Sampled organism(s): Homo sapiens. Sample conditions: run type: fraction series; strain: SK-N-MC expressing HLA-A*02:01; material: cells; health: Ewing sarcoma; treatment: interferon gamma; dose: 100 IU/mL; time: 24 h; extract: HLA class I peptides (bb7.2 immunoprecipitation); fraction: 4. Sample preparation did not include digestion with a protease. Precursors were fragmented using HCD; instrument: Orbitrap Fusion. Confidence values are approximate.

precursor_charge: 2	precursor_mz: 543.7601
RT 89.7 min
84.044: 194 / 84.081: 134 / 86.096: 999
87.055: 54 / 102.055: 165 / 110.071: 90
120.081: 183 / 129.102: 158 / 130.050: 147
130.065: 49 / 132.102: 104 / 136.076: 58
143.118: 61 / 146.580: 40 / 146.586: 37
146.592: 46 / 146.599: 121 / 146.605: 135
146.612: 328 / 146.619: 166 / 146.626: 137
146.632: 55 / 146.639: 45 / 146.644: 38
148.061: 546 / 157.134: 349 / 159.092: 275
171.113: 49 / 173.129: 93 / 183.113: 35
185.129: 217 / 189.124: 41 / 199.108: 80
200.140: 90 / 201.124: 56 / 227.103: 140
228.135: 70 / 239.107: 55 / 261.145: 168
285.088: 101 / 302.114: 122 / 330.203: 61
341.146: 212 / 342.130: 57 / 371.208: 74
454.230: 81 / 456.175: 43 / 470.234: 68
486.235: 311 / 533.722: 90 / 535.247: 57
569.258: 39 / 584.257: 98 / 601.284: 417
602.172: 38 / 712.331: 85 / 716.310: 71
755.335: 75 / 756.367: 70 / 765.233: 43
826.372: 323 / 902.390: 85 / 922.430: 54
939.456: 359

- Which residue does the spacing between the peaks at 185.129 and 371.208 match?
  A difference of 186.079 is observed; it matches tryptophan (W), residue mass 186.079.

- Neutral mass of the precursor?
  1085.506 Da, where the mass equals 2 times (m/z − 1.00728).

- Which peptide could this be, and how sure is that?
  1) ALWDPENLE (99%)

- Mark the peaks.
  - y1+ +E, 148.061
- y2+ +L, 261.145
- y5+ +PEN, 601.284
- y6+ +D, 716.310
- y7+ +W, 902.390
- b2+ +AL, 185.129
- b3+ +W, 371.208
- b4+ +D, 486.235
- b6+ +PE, 712.331
- b7+ +N, 826.372
- b8+ +L, 939.456
- y1-H2O+, 130.050
- y5-NH3+, 584.257
- b8-NH3+, 922.430
- a2+, 157.134
- p-NH3++, 535.247
- int(PE-CO), 199.108
- int(NL-CO), 200.140
- int(PE), 227.103
- int(NL), 228.135
- int(WD), 302.114
- int(PEN), 341.146
- int(DPE), 342.130
- int(PENL), 454.230
- int(DPEN), 456.175
- immonium E-H2O, 84.044
- immonium L/I, 86.096
- immonium N, 87.055
- immonium E, 102.055
- immonium W, 159.092

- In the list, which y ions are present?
  y1, y2, y5, y6 and y7.

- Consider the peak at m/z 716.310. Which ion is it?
  m/z 716.310 is labelled y6+, which refers to the last 6 residues (DPENLE), charge 1+.

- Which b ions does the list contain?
  b2, b3, b4, b6, b7 and b8.